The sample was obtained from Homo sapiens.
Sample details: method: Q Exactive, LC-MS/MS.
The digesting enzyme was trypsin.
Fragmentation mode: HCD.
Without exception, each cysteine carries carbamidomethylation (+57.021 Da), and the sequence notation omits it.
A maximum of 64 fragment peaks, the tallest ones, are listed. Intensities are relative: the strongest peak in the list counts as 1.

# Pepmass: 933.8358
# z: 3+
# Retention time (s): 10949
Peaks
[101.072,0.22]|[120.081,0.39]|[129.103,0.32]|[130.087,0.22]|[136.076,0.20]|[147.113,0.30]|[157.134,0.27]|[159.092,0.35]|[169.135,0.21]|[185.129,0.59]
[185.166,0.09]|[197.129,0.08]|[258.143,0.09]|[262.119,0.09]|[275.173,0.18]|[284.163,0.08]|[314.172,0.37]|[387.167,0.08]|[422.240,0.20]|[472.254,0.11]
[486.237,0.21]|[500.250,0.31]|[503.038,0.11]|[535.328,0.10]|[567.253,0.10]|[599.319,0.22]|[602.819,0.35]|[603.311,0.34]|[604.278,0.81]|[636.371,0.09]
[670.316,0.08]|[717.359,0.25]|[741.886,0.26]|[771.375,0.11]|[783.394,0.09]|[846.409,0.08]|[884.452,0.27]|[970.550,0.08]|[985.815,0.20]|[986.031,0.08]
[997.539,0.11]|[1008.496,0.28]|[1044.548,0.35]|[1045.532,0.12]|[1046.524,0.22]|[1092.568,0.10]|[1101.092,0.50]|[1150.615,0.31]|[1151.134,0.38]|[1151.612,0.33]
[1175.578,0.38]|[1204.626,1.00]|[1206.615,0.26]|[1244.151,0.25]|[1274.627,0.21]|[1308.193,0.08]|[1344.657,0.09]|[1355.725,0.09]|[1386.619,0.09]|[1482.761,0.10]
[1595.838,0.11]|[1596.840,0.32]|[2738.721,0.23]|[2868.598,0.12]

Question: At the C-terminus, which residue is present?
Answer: Lysine, i.e. K.

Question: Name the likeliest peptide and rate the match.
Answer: LAEWVLTQREQQLPVNEETLFQK - 99%

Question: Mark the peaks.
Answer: immonium Q (101.072), immonium F (120.081), y_1-H2O (129.103), y_1-NH3 (130.087), y_1 (147.113), a_2 (157.134), immonium W (159.092), internal-PV-CO (169.135), b_2 (185.129), internal-PV (197.129), y_2-NH3 (258.143), y_2 (275.173), b_3 (314.172), internal-AEW (387.167), y_3 (422.240), a_4 (472.254), internal-AEWV (486.237), b_4 (500.250), y_4 (535.328), b_5 (599.319), y_10^2 (602.819), y_5 (636.371), b_12^2 (741.886), y_8 (1008.496), y_17^2 (1044.548), y_18-NH3^2 (1092.568), y_18^2 (1101.092), y_19^2 (1150.615), y_10 (1204.626), y_21^2 (1308.193), b_12 (1482.761), b_13 (1595.838)

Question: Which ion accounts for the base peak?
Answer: The ion observed at m/z 1204.626 is y_10. It represents the last 10 residues (PVNEETLFQK), charge 1+.

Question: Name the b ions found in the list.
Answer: b2, b3, b4, b5, b12 and b13.

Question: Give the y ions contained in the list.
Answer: y1, y2, y3, y4, y5, y8, y10, y17, y18, y19 and y21.